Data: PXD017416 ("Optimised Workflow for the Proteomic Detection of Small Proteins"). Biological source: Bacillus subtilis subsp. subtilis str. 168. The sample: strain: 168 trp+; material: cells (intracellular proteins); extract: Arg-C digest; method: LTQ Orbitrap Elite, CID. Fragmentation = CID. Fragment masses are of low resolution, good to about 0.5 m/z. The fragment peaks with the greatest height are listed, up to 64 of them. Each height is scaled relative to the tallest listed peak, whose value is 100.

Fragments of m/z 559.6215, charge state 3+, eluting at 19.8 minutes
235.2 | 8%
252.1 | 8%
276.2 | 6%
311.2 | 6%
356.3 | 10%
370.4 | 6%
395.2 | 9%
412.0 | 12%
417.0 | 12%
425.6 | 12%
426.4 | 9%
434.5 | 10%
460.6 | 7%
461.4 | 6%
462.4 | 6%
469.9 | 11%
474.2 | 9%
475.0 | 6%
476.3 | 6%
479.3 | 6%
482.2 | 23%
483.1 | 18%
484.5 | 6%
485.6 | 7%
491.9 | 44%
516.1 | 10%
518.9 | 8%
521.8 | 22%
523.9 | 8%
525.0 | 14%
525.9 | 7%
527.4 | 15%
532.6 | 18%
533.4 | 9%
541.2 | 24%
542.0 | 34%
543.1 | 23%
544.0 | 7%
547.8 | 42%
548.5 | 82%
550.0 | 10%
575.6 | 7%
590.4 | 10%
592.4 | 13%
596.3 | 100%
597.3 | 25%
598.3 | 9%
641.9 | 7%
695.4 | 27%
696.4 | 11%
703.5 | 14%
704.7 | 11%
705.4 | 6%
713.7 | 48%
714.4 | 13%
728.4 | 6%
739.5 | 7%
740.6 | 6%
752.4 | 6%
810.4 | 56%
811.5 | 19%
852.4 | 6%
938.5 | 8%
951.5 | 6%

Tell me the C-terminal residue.
Arginine (R).

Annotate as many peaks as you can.
b2-NH3+ at 235.2, b2+ at 252.1, b6++ at 370.4, y3+ at 395.2, b7++ at 434.5, b4-NH3+ at 462.4, y8++ at 469.9, b4+ at 479.3, y4+ at 482.2, b8++ at 491.9, b9++ at 541.2, b5+ at 592.4, y5+ at 596.3, y5+ isotope at 597.3, b11++ at 641.9, y6+ at 695.4, y6+ isotope at 696.4, y12++ at 713.7, b6+ at 739.5, y7+ at 810.4, y7+ isotope at 811.5, y8+ at 938.5

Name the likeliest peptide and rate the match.
  NHKVIFQDVNSGYR (prob. 0.99)

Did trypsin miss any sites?
1 skipped, after K3.